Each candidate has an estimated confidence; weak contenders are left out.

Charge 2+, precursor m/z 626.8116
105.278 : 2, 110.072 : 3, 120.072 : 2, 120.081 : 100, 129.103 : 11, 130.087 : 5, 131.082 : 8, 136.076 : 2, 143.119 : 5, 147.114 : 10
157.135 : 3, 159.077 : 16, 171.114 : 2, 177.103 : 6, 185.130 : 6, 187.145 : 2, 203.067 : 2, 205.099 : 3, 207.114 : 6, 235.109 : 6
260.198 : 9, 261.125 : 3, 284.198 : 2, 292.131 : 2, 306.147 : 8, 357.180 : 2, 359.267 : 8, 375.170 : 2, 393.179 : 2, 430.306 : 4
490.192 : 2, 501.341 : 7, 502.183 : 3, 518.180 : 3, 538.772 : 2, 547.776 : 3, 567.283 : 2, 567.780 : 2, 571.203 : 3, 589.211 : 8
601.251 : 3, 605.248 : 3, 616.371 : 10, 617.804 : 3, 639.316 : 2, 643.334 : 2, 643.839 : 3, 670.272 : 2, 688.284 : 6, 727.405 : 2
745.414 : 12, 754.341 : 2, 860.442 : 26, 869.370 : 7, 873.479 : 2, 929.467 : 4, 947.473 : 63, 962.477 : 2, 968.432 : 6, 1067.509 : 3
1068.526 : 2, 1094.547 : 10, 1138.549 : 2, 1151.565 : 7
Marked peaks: 120.081 (F immonium), 947.473 (y9), 860.442 (y8), 159.077 (b2), 745.414 (y7), 129.103 (y1-18), 147.114 (y1), 616.371 (y6), 1094.547 (y10), 260.198 (y2), 131.082 (a2), 306.147 (b3), 359.267 (y3), 1151.565 (y11), 501.341 (y5), 177.103 (internal GF-28), 207.114 (internal FS-28), 235.109 (internal FS), 143.119 (internal AV-28), 130.087 (y1-17), 929.467 (y9-18), 430.306 (y4), 205.099 (internal GF), 547.776 (y10(2+)), 617.804 (p-18(2+)), 375.170 (b4-18), 538.772 (y10-18(2+)), 567.780 (y11-18(2+) iso1), 567.283 (y11-18(2+)), 393.179 (b4), 490.192 (b5-18), 203.067 (internal SD), 292.131 (internal GFS), 171.114 (internal AV), 727.405 (y7-18), 357.180 (internal DAAV)
Top hit: TGFSDEDAAVLK, 99%
Formula: C54H85N13O21
Calculated monoisotopic mass: 1251.5983 Da
Matched intensity: 81%
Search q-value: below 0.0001
Probable co-eluting peptide: IAVVDDSETFR/2 at m/z 626.32, with 185.130 (b2), 284.198 (b3), 639.316 (y5), 754.341 (y6), 869.370 (y7), 968.432 (y8), 1067.509 (y9), 1138.549 (y10)

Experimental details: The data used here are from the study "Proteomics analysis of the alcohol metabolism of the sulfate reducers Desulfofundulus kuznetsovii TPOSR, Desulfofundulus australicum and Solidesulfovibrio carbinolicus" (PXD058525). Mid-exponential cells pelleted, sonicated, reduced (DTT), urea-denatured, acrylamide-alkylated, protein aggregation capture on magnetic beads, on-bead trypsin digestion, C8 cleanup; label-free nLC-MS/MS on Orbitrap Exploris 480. Sample details: material: cells; genotype: wild type; treatment: electron donor: methanol; dose: 20 mM; medium: sulfate basal medium with cobalt and vitamin B12; time: mid-exponential phase. Digestion protease: trypsin. Instrument: Orbitrap Exploris 480, HCD.